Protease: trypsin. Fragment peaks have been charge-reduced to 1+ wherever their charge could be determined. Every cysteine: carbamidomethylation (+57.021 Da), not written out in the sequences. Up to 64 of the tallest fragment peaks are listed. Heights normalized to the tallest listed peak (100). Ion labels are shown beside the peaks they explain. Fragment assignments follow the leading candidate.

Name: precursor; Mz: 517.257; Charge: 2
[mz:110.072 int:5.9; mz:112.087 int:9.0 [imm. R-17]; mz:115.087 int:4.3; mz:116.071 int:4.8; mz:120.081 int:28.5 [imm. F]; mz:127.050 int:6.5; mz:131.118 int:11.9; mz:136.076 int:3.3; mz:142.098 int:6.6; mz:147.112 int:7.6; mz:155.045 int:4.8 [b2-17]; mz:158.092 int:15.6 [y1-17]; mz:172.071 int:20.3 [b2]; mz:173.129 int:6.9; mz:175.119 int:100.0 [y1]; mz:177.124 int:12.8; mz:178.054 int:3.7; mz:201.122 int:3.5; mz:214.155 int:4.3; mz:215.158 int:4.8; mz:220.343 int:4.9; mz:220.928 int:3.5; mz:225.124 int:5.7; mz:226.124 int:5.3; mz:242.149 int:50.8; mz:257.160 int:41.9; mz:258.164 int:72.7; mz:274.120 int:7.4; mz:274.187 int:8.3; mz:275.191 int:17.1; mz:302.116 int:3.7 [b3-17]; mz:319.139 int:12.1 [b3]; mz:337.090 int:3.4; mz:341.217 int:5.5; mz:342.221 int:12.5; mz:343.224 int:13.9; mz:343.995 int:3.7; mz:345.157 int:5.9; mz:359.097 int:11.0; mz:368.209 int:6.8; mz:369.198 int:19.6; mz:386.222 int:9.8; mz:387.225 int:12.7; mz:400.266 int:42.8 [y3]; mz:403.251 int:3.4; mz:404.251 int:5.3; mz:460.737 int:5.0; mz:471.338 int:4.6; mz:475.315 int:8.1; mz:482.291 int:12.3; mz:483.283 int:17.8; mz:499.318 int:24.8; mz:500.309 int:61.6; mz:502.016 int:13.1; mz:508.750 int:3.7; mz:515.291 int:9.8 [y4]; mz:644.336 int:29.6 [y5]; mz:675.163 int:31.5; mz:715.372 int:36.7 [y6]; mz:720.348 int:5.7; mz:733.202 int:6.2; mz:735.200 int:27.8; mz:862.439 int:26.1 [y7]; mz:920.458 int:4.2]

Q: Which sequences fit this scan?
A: GNFAEDPKR [confident]

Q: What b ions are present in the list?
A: b2 and b3.

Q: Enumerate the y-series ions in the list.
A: y1, y3, y4, y5, y6 and y7.

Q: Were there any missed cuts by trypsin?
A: Total missed: 1 (after K8).